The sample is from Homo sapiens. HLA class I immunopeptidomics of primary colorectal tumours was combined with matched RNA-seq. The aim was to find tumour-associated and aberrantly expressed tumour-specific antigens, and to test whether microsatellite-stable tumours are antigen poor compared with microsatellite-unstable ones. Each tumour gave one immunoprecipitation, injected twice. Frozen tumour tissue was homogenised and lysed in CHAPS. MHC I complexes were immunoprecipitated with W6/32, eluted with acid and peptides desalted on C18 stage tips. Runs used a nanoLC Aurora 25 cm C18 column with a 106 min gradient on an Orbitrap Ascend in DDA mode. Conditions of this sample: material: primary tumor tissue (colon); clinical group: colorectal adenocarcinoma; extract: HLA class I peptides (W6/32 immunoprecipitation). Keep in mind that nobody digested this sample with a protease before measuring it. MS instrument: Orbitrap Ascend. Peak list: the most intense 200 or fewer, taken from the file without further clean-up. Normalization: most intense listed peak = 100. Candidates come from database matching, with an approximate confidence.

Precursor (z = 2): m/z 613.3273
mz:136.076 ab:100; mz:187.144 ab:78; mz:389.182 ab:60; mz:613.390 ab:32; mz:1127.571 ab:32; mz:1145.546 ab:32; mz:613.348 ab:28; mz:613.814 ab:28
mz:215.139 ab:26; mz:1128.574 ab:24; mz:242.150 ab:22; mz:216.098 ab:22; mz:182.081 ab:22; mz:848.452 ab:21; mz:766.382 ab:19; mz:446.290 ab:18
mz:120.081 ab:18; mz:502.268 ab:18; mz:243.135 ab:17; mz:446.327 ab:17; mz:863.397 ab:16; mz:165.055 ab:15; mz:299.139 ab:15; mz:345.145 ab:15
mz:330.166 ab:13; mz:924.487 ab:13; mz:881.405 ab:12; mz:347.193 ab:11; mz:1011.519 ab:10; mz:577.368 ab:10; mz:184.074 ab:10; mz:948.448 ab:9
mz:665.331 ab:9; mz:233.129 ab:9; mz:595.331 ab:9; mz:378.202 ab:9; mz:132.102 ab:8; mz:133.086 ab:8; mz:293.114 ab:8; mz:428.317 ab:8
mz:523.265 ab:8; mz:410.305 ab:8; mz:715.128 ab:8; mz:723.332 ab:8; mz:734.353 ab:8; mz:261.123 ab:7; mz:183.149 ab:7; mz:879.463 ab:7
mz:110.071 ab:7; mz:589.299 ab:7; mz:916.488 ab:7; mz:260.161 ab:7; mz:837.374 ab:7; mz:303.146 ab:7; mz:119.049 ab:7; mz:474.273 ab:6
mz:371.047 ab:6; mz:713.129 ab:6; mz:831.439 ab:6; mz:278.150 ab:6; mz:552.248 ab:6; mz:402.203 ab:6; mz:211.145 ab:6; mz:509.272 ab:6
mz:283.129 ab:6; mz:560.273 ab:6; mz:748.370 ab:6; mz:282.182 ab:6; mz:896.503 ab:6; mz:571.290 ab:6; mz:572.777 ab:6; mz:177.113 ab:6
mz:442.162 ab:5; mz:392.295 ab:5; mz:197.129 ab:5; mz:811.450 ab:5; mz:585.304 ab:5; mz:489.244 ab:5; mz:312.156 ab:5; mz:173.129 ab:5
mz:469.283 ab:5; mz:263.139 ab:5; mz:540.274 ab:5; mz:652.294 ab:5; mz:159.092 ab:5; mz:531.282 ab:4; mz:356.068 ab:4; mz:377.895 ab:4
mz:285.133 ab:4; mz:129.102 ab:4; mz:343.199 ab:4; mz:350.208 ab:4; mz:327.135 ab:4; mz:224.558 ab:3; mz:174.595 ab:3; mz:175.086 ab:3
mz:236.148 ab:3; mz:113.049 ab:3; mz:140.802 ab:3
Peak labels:
mz,ion
132.102,y1
136.076,imm. Y
187.144,a2
197.129,b2-H2O
215.139,b2
242.150,y2-H2O
243.135,y2-NH3
260.161,y2
330.166,y3-NH3
347.193,y3
350.208,a3
378.202,b3
389.182,PYQ internal
502.268,PYQI internal
552.248,YPYQ internal
589.299,PYQIS internal
748.370,b6-H2O
766.382,b6
848.452,y7
879.463,b7
1011.519,y8
Ranking: {"TLYPYQISQL": 0.99}
PTMs: none | Molecular formula: C58H88N12O17 | Intensity explained: 39% | Cleavages seen: 6 of 9 | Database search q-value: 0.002 | From protein: Kinesin-like protein KIF26B (KIF26B, Q2KJY2) | Species: Homo sapiens